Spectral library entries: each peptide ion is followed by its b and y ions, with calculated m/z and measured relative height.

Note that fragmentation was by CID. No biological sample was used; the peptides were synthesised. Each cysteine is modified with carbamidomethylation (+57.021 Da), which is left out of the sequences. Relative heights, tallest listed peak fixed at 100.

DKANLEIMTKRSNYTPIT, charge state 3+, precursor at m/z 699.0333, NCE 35
> Mz=215.1082 | int=1 | assignment=b4++
> Mz=233.1496 | int=1 | assignment=y2
> Mz=244.1292 | int=3 | assignment=b2
> Mz=315.1663 | int=1 | assignment=b3
> Mz=330.2024 | int=16 | assignment=y3
> Mz=336.1716 | int=1 | assignment=b6++
> Mz=392.7136 | int=2 | assignment=b7++
> Mz=429.2092 | int=1 | assignment=b4
> Mz=431.2500 | int=5 | assignment=y4
> Mz=458.2339 | int=2 | assignment=b8++
> Mz=476.2484 | int=1 | assignment=y8++
> Mz=508.7577 | int=2 | assignment=b9++
> Mz=540.2958 | int=4 | assignment=y9++
> Mz=542.2933 | int=6 | assignment=b5
> Mz=594.3134 | int=7 | assignment=y5
> Mz=656.3399 | int=7 | assignment=y11++
> Mz=671.3359 | int=22 | assignment=b6
> Mz=708.3563 | int=1 | assignment=y6
> Mz=712.8820 | int=5 | assignment=y12++
> Mz=751.3932 | int=10 | assignment=b13++
> Mz=777.4033 | int=5 | assignment=y13++
> Mz=784.4199 | int=5 | assignment=b7
> Mz=795.3883 | int=2 | assignment=y7
> Mz=832.9249 | int=11 | assignment=b14++
> Mz=833.9453 | int=18 | assignment=y14++
> Mz=883.4487 | int=100 | assignment=b15++
> Mz=890.9667 | int=13 | assignment=y15++
> Mz=915.4604 | int=3 | assignment=b8
> Mz=926.4853 | int=50 | assignment=y16++
> Mz=931.9751 | int=7 | assignment=b16++
> Mz=951.4894 | int=3 | assignment=y8
> Mz=988.5172 | int=68 | assignment=b17++
> Mz=1016.5081 | int=1 | assignment=b9
> Mz=1079.5844 | int=2 | assignment=y9
> Mz=1144.6030 | int=1 | assignment=b10
> Mz=1180.6321 | int=3 | assignment=y10
> Mz=1300.7042 | int=1 | assignment=b11
> Mz=1311.6726 | int=1 | assignment=y11
> Mz=1424.7566 | int=1 | assignment=y12
> Mz=1666.8833 | int=1 | assignment=y14

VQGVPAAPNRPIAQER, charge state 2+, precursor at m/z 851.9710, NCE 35
> Mz=285.1557 | int=23 | assignment=b3
> Mz=304.1616 | int=2 | assignment=y2
> Mz=384.2242 | int=5 | assignment=b4
> Mz=432.2201 | int=4 | assignment=y3
> Mz=481.2769 | int=12 | assignment=b5
> Mz=492.2727 | int=1 | assignment=y8++
> Mz=503.2572 | int=9 | assignment=y4
> Mz=540.7991 | int=7 | assignment=y9++
> Mz=544.3040 | int=2 | assignment=b11++
> Mz=552.3140 | int=3 | assignment=b6
> Mz=576.3176 | int=14 | assignment=y10++
> Mz=611.8362 | int=4 | assignment=y11++
> Mz=616.3413 | int=4 | assignment=y5
> Mz=623.3511 | int=5 | assignment=b7
> Mz=636.3646 | int=1 | assignment=b13++
> Mz=660.3625 | int=43 | assignment=y12++
> Mz=700.3939 | int=32 | assignment=b14++
> Mz=709.8968 | int=12 | assignment=y13++
> Mz=713.3940 | int=54 | assignment=y6
> Mz=720.4039 | int=44 | assignment=b8
> Mz=738.4075 | int=26 | assignment=y14++
> Mz=802.4368 | int=11 | assignment=y15++
> Mz=834.4468 | int=100 | assignment=b9
> Mz=869.4952 | int=3 | assignment=y7
> Mz=983.5381 | int=1 | assignment=y8
> Mz=990.5479 | int=25 | assignment=b10
> Mz=1080.5908 | int=9 | assignment=y9
> Mz=1151.6279 | int=2 | assignment=y10
> Mz=1200.6848 | int=9 | assignment=b12
> Mz=1222.6650 | int=2 | assignment=y11
> Mz=1271.7219 | int=6 | assignment=b13
> Mz=1319.7179 | int=14 | assignment=y12
> Mz=1399.7805 | int=5 | assignment=b14
> Mz=1418.7863 | int=1 | assignment=y13
> Mz=1475.8077 | int=2 | assignment=y14
> Mz=1528.8230 | int=59 | assignment=b15

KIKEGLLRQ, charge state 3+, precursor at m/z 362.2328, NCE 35
> Mz=147.0764 | int=5 | assignment=y1
> Mz=152.0924 | int=1 | assignment=y2++
> Mz=208.6344 | int=3 | assignment=y3++
> Mz=242.1863 | int=8 | assignment=b2
> Mz=250.1656 | int=1 | assignment=b4++
> Mz=265.1765 | int=2 | assignment=y4++
> Mz=278.6763 | int=1 | assignment=b5++
> Mz=293.6872 | int=1 | assignment=y5++
> Mz=303.1775 | int=13 | assignment=y2
> Mz=335.2183 | int=4 | assignment=b6++
> Mz=370.2813 | int=1 | assignment=b3
> Mz=391.7604 | int=1 | assignment=b7++
> Mz=416.2616 | int=34 | assignment=y3
> Mz=422.2560 | int=21 | assignment=y7++
> Mz=469.8109 | int=6 | assignment=b8++
> Mz=478.7980 | int=100 | assignment=y8++
> Mz=499.3239 | int=1 | assignment=b4
> Mz=529.3456 | int=2 | assignment=y4
> Mz=556.3453 | int=1 | assignment=b5
> Mz=586.3671 | int=5 | assignment=y5
> Mz=669.4294 | int=1 | assignment=b6
> Mz=715.4097 | int=7 | assignment=y6
> Mz=782.5134 | int=1 | assignment=b7
> Mz=843.5047 | int=1 | assignment=y7

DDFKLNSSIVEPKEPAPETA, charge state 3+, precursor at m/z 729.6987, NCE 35
> Mz=231.0612 | int=1 | assignment=b2
> Mz=310.1579 | int=1 | assignment=b5++
> Mz=320.1452 | int=1 | assignment=y3
> Mz=367.1794 | int=1 | assignment=b6++
> Mz=378.1296 | int=1 | assignment=b3
> Mz=417.1980 | int=13 | assignment=y4
> Mz=454.2114 | int=1 | assignment=b8++
> Mz=470.2427 | int=9 | assignment=y9++
> Mz=488.2351 | int=2 | assignment=y5
> Mz=506.2245 | int=2 | assignment=b4
> Mz=510.7535 | int=2 | assignment=b9++
> Mz=534.7640 | int=3 | assignment=y10++
> Mz=560.2877 | int=7 | assignment=b10++
> Mz=584.2982 | int=5 | assignment=y11++
> Mz=585.2878 | int=12 | assignment=y6
> Mz=619.3086 | int=3 | assignment=b5
> Mz=624.8090 | int=10 | assignment=b11++
> Mz=673.3353 | int=8 | assignment=b12++
> Mz=684.3563 | int=12 | assignment=y13++
> Mz=714.3304 | int=4 | assignment=y7
> Mz=733.3515 | int=1 | assignment=b6
> Mz=737.3828 | int=1 | assignment=b13++
> Mz=801.9041 | int=25 | assignment=b14++
> Mz=820.3835 | int=4 | assignment=b7
> Mz=841.4358 | int=2 | assignment=y16++
> Mz=842.4254 | int=2 | assignment=y8
> Mz=850.4305 | int=4 | assignment=b15++
> Mz=885.9491 | int=100 | assignment=b16++
> Mz=905.4833 | int=3 | assignment=y17++
> Mz=907.4156 | int=3 | assignment=b8
> Mz=934.4755 | int=2 | assignment=b17++
> Mz=939.4782 | int=16 | assignment=y9
> Mz=979.0175 | int=1 | assignment=y18++
> Mz=998.9968 | int=12 | assignment=b18++
> Mz=1020.4996 | int=7 | assignment=b9
> Mz=1036.5310 | int=1 | assignment=y19++
> Mz=1049.5206 | int=1 | assignment=b19++
> Mz=1068.5208 | int=3 | assignment=y10
> Mz=1119.5681 | int=3 | assignment=b10
> Mz=1167.5892 | int=2 | assignment=y11
> Mz=1248.6107 | int=4 | assignment=b11
> Mz=1280.6732 | int=1 | assignment=y12
> Mz=1345.6635 | int=1 | assignment=b12

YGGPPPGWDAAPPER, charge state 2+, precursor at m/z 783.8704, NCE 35
> Mz=221.0921 | int=1 | assignment=b2
> Mz=278.1135 | int=1 | assignment=b3
> Mz=304.1616 | int=1 | assignment=y2
> Mz=375.1663 | int=2 | assignment=b4
> Mz=378.1878 | int=1 | assignment=y7++
> Mz=401.2143 | int=4 | assignment=y3
> Mz=471.2274 | int=1 | assignment=y8++
> Mz=472.2191 | int=4 | assignment=b5
> Mz=498.2671 | int=100 | assignment=y4
> Mz=548.2645 | int=3 | assignment=y10++
> Mz=569.2719 | int=11 | assignment=b6
> Mz=569.3042 | int=11 | assignment=y5
> Mz=596.7909 | int=18 | assignment=y11++
> Mz=626.2933 | int=3 | assignment=b7
> Mz=640.3413 | int=15 | assignment=y6
> Mz=645.3173 | int=88 | assignment=y12++
> Mz=673.8280 | int=39 | assignment=y13++
> Mz=702.3387 | int=4 | assignment=y14++
> Mz=755.3682 | int=19 | assignment=y7
> Mz=812.3726 | int=8 | assignment=b8
> Mz=927.3995 | int=10 | assignment=b9
> Mz=941.4476 | int=6 | assignment=y8
> Mz=998.4366 | int=8 | assignment=b10
> Mz=998.4690 | int=8 | assignment=y9
> Mz=1069.4738 | int=59 | assignment=b11
> Mz=1095.5217 | int=20 | assignment=y10
> Mz=1166.5265 | int=3 | assignment=b12
> Mz=1192.5746 | int=25 | assignment=y11
> Mz=1263.5793 | int=1 | assignment=b13
> Mz=1289.6273 | int=1 | assignment=y12
> Mz=1346.6488 | int=1 | assignment=y13
> Mz=1392.6219 | int=2 | assignment=b14
> Mz=1403.6703 | int=1 | assignment=y14

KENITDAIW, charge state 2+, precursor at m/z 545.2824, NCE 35
> Mz=205.0972 | int=35 | assignment=y1
> Mz=243.1396 | int=1 | assignment=b4++
> Mz=258.1448 | int=1 | assignment=b2
> Mz=318.1812 | int=5 | assignment=y2
> Mz=351.1768 | int=1 | assignment=b6++
> Mz=372.1878 | int=1 | assignment=b3
> Mz=386.6954 | int=2 | assignment=b7++
> Mz=389.2183 | int=1 | assignment=y3
> Mz=443.2375 | int=4 | assignment=b8++
> Mz=485.2718 | int=8 | assignment=b4
> Mz=504.2453 | int=2 | assignment=y4
> Mz=586.3195 | int=4 | assignment=b5
> Mz=605.2930 | int=7 | assignment=y5
> Mz=701.3464 | int=3 | assignment=b6
> Mz=718.3770 | int=1 | assignment=y6
> Mz=772.3835 | int=11 | assignment=b7
> Mz=832.4199 | int=1 | assignment=y7
> Mz=885.4677 | int=100 | assignment=b8
> Mz=961.4625 | int=1 | assignment=y8

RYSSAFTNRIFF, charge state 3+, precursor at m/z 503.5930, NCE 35
> Mz=166.0863 | int=22 | assignment=y1
> Mz=204.1055 | int=1 | assignment=b3++
> Mz=283.1401 | int=1 | assignment=b5++
> Mz=291.6736 | int=1 | assignment=y4++
> Mz=313.1547 | int=28 | assignment=y2
> Mz=320.1717 | int=1 | assignment=b2
> Mz=348.6950 | int=1 | assignment=y5++
> Mz=356.6743 | int=4 | assignment=b6++
> Mz=399.2189 | int=7 | assignment=y6++
> Mz=407.1981 | int=7 | assignment=b7++
> Mz=407.2037 | int=7 | assignment=b3
> Mz=426.2387 | int=4 | assignment=y3
> Mz=464.2196 | int=3 | assignment=b8++
> Mz=472.7531 | int=9 | assignment=y7++
> Mz=494.2358 | int=34 | assignment=b4
> Mz=508.2716 | int=1 | assignment=y8++
> Mz=542.2701 | int=13 | assignment=b9++
> Mz=565.2729 | int=8 | assignment=b5
> Mz=582.3398 | int=2 | assignment=y4
> Mz=595.3036 | int=2 | assignment=y10++
> Mz=598.8122 | int=66 | assignment=b10++
> Mz=672.3464 | int=100 | assignment=b11++
> Mz=696.3828 | int=5 | assignment=y5
> Mz=712.3413 | int=4 | assignment=b6
> Mz=797.4304 | int=5 | assignment=y6
> Mz=813.3890 | int=1 | assignment=b7
> Mz=927.4319 | int=1 | assignment=b8
> Mz=944.4988 | int=1 | assignment=y7
> Mz=1196.6171 | int=1 | assignment=b10